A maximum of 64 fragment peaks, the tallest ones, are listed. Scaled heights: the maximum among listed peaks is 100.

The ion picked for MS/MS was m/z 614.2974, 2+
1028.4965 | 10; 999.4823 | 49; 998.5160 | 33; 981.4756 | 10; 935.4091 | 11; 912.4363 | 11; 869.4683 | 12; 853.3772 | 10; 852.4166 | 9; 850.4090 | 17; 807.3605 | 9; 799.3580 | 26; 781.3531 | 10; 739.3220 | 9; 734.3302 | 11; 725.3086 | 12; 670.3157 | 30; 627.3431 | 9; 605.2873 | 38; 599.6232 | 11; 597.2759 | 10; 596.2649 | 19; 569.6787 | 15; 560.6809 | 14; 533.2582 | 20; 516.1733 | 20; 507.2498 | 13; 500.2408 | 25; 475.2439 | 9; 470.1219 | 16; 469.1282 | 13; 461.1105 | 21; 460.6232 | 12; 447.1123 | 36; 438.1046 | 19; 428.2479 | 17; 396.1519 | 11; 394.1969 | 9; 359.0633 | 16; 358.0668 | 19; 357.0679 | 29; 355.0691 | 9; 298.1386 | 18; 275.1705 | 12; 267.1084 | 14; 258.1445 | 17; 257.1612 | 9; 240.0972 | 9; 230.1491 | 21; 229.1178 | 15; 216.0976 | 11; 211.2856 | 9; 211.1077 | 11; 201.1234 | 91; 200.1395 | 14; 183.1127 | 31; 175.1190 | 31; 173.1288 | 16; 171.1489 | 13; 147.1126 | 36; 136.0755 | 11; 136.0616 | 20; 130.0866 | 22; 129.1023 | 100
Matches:
1) EVSLEHEEQK (prob. 99%)
PTMs: none
Calculated monoisotopic mass: 1226.5779 Da
Error: +1.9 ppm
Matched intensity: 46%
Backbone bonds with an ion: 7 of 9
Protein: Citron Rho-interacting kinase (CIT, O14578)
Protein's organism: Homo sapiens
Neutral mass: 1226.580 Da
Residues the ladder does not order: E1-V2
Ions assigned:
  147.1126 y1
  275.1705 y2
  533.2582 y4
  670.3157 y5
  799.3580 y6
  912.4363 y7
  999.4823 y8
  500.2408 y8(2+)
  229.1178 b2
  129.1023 y1-H2O
  130.0866 y1-NH3
  257.1612 y2-H2O
  258.1445 y2-NH3
  781.3531 y6-H2O
  981.4756 y8-H2O
  211.1077 b2-H2O
  298.1386 b3-H2O
  935.4091 b8-H2O
  201.1234 a2
  605.2873 prec-H2O(2+)
  396.1519 int EHE

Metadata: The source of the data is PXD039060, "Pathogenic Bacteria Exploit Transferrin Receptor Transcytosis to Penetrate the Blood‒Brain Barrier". Species sampled: Homo sapiens. Protein digestion was performed with trypsin. MS instrument: Q Exactive HF | fragmentation: HCD.